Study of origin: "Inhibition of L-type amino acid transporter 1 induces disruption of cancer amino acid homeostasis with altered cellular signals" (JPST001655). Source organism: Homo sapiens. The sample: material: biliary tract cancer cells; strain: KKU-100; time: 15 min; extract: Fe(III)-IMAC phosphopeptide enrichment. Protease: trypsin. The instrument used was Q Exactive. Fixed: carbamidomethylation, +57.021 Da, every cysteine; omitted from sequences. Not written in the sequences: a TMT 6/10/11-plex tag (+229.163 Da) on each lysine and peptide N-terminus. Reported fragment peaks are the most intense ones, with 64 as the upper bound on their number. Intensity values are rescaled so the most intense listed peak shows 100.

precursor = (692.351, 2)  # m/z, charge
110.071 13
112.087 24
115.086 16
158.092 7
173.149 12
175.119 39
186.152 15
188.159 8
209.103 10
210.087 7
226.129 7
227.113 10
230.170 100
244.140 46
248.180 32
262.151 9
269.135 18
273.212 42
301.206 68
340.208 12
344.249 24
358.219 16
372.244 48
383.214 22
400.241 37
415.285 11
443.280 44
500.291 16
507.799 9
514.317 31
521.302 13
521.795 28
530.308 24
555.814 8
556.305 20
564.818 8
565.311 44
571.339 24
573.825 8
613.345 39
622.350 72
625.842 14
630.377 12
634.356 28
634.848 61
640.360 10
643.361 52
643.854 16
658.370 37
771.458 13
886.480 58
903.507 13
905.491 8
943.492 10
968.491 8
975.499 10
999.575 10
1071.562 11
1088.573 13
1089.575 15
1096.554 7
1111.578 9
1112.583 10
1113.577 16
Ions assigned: 112.087 (imm R-17), 158.092 (y1-17), 175.119 (y1), 230.170 (cleaved tag), 244.140 (y2-98), 273.212 (a1), 301.206 (b1), 344.249 (a2), 372.244 (b2), 400.241 (y3-98), 415.285 (a3), 443.280 (b3), 514.317 (b4), 521.795 (b9(2+)), 556.305 (b10-98(2+)), 571.339 (b5), 630.377 (a6), 640.360 (b6-18), 643.361 (precursor-98(2+)), 658.370 (b6), 771.458 (b7), 886.480 (b8)
Best hit: AAAAGSLDRS[Phospho]R
ID confidence: very strong, 99%
PTMs: phosphorylation on S10
Formula: C50[13C]4H96N18[15N]O21P
Explained intensity: 52%